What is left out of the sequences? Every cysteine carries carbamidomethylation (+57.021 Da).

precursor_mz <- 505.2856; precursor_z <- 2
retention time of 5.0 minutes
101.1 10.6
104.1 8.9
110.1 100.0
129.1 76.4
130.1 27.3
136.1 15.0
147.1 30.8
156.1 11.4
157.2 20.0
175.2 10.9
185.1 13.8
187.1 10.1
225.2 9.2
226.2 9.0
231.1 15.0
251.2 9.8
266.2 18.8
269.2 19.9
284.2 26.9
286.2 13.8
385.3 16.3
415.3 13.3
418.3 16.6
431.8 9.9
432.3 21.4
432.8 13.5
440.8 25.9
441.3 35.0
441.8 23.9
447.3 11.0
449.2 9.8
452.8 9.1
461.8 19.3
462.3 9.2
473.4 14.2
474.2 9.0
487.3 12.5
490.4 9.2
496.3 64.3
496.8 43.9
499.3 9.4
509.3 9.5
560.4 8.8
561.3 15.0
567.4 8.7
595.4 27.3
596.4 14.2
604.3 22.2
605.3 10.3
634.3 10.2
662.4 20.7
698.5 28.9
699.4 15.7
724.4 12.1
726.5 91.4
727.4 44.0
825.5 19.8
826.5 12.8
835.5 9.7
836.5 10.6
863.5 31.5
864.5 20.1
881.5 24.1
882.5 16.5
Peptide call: ERPIVMHK [very strong, 99%]
Modifications: none
Chemical formula: C44H76N14O11S
Error: +2.7 ppm
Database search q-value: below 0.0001
Organism: Nitrosopumilus maritimus
Observed mass: 1008.557 Da
Order not shown by the fragments: P3-V5
Peak assignments:
m/z 147.1: y1
m/z 284.2: y2
m/z 415.3: y3
m/z 724.4: y6
m/z 440.8: y7 2+
m/z 286.2: b2
m/z 595.4: b5
m/z 726.5: b6
m/z 863.5: b7
m/z 129.1: y1-H2O
m/z 266.2: y2-H2O
m/z 269.2: b2-NH3
m/z 104.1: immonium M
m/z 110.1: immonium H
m/z 596.4: b5 iso1
m/z 727.4: b6 iso1
m/z 864.5: b7 iso1

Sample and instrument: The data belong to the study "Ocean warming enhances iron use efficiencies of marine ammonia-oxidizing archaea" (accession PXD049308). Species of origin: Nitrosopumilus maritimus SCM1. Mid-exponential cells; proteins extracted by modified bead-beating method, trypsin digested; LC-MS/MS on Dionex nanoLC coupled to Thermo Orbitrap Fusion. Experimental condition: strain: SCM1; material: whole cells; medium: trace metal clean medium with 1 mM ammonia. The digestion used trypsin. Measured on Orbitrap Fusion. MS2 resolution: low (0.5 m/z tolerance).